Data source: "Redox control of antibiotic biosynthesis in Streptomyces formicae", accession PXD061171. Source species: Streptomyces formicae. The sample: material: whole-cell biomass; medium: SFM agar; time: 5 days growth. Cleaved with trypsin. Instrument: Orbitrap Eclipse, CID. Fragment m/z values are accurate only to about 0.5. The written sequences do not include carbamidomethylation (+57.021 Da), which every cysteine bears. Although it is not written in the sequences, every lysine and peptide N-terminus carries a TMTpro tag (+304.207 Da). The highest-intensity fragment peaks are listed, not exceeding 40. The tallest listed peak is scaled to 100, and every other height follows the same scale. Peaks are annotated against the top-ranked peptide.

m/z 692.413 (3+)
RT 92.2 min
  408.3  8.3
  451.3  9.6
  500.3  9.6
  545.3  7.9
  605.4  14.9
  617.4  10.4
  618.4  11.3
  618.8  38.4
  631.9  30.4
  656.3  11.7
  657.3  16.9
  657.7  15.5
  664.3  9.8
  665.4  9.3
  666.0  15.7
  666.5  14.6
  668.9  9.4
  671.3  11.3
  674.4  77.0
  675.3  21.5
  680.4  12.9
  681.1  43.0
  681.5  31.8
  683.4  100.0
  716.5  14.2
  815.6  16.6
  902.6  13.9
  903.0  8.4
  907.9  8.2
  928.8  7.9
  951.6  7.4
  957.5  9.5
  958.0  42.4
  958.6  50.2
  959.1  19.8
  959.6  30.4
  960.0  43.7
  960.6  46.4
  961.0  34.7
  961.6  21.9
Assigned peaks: b3 = 617.4, b4 = 716.5, b5 = 815.6, b6 = 928.8, b14++ = 902.6, y12++ or y6-NH3 = 680.4
Match: AQLVVIAYESGLVRPR
Confidence in the match: 90%
Alternative assignments: none
Molecular formula: C88[13C]7H160N24[15N]2O25
Explained intensity: 8%
Bond coverage: 5 of 15
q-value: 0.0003
Order not fixed by the main ion series: A1-L3, A7-R14, P15-R16